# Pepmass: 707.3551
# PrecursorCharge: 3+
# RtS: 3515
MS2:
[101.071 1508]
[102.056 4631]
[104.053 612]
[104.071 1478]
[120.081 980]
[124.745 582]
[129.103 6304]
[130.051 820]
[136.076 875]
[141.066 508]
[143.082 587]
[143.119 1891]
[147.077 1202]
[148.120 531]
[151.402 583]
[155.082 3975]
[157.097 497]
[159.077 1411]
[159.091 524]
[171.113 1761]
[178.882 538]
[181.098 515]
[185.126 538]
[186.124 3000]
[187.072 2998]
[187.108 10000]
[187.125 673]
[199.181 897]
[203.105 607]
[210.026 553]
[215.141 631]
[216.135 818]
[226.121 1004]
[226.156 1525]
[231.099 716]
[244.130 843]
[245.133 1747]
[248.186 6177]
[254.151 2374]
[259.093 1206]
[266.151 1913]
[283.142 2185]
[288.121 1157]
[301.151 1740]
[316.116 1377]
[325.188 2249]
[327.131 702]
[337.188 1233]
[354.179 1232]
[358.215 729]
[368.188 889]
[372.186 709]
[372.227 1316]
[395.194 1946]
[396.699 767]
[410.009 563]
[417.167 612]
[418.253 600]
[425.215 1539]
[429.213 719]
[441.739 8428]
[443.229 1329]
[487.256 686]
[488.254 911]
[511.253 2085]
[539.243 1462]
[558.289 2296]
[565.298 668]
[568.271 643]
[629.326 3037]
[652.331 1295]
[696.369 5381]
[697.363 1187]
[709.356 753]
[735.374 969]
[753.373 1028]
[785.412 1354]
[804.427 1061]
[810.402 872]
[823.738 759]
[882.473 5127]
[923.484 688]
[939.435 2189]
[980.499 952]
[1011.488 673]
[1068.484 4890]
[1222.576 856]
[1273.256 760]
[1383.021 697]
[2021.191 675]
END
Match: VAPPAEGSITGEEPGVAADGKPA
How sure: 99%
Runners-up: n/a
Share of listed intensity explained: 43%; Bonds covered: 12 of 22; Peptide ends: one end was not made by the enzyme
Identified fragments:
102.056: immonium E
143.119: a2
171.113: b2
187.108: y2
244.130: y5(2+)
254.151: int(PGV)
266.151: int(APP)
288.121: int(TGE)
301.151: int(DGK)
316.116: int(GEE)
325.188: int(PGVA)
337.188: int(APPA)
372.186: int(ADGK)
372.227: y4
395.194: int(PPAE)
441.739: y10(2+)
487.256: y5
511.253: int(PGVAAD)
558.289: y6
565.298: b6
629.326: y7
697.363: y15-H2O(2+)
709.356: b8
785.412: y9
804.427: b9-H2O
882.473: y10
923.484: b10
980.499: b11

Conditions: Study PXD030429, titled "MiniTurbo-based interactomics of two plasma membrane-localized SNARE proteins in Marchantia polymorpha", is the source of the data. The biological material was derived from Marchantia polymorpha. Enzymatic digestion was performed using trypsin. Spectra were acquired by HCD fragmentation; the instrument was Q Exactive.